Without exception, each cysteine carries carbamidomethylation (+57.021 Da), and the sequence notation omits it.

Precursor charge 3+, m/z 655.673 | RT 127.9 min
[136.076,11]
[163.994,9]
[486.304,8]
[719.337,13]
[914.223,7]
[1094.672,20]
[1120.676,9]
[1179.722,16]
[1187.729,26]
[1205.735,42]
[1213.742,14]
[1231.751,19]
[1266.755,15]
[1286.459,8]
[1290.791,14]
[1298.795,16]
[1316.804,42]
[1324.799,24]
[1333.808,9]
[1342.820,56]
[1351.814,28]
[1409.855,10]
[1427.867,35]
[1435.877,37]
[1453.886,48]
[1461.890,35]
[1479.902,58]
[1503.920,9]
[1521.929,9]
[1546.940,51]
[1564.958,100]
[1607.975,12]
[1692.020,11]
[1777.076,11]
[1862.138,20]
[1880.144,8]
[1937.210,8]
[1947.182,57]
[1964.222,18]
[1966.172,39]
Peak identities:
m/z 719.337: y7
Best candidate: FALGIFAINEAVESGDVGR
Est. probability: 60%
Competing matches: none in contention

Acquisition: The biological material was derived from Rattus norvegicus. Digested with trypsin. Acquisition was done on Q Exactive.